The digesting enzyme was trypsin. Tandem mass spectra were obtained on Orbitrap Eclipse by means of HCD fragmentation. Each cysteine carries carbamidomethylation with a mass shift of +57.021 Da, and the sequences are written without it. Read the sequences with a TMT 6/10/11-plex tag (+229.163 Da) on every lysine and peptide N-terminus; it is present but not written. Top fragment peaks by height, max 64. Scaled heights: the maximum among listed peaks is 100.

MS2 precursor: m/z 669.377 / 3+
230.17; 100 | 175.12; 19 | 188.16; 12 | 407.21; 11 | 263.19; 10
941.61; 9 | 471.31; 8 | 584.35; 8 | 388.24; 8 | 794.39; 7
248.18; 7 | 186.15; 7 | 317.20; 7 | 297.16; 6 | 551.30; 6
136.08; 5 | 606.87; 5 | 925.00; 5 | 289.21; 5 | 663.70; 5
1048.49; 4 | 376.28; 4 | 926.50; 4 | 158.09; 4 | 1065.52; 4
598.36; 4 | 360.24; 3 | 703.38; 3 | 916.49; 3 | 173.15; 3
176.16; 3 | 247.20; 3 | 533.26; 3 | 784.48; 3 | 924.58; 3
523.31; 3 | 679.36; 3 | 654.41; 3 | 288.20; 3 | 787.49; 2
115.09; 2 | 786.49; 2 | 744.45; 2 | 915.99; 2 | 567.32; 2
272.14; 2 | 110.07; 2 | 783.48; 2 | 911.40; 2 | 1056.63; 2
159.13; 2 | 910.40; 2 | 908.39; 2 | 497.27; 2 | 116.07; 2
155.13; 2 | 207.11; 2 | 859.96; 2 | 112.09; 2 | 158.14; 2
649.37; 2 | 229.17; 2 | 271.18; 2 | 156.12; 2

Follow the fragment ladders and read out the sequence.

The precursor's neutral mass is 2005.109 Da, given m/z 669.377 and charge 3+.

The y ladder begins at 19.018 (water plus a proton) and is read from the C-terminus:
y1 175.12: +156.10 = R
y2 288.20: +113.08 = L/I
y 584.35: +296.15 = a gap, left open
y 941.61: +357.26 = K(+229.16)
y 1056.63: +115.02 = D
Gap from the last y ion to MH+: 949.49 = a gap, left open

The b series goes from the N-terminus, and its starting value is a proton (1.007):
b1 317.20: +316.19 = S with the terminal +229.16
b2 388.24: +71.04 = A
b3 551.30: +163.06 = Y
b4 679.36: +128.06 = Q
b5 794.39: +115.03 = D
b7 1065.52: +271.13 = maybe D + R; order not shown

From b 794.39, y 1056.63 and the neutral mass: 156.10 = R

So far the sequence reads SAYQDRDK<296.15>LR, with masses in place of the unread parts. L is written for L/I.

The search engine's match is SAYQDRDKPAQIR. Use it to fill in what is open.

296.15: PAQ, 296.148 by calculation
Peptide mass: 2005.111 Da (calculated).

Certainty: 0.99
Annotation: 175.12 (y1), 288.20 (y2), 584.35 (y5), 941.61 (y6), 471.31 (y6^2), 1056.63 (y7), 606.87 (y8^2), 317.20 (b1), 388.24 (b2), 551.30 (b3), 679.36 (b4), 794.39 (b5), 1065.52 (b7), 533.26 (b7^2), 859.96 (b11^2), 158.09 (y1-NH3), 271.18 (y2-NH3), 567.32 (y5-NH3), 924.58 (y6-NH3), 598.36 (y8-NH3^2), 1048.49 (b7-NH3), 703.38 (b8-NH3^2), 289.21 (a1), 360.24 (a2), 523.31 (a3), 663.70 (parent-NH3^3), 297.16 (internal-PAQ), 654.41 (internal-KPAQ), 112.09 (immonium R-NH3), 136.08 (immonium Y), 230.17 (whole tag)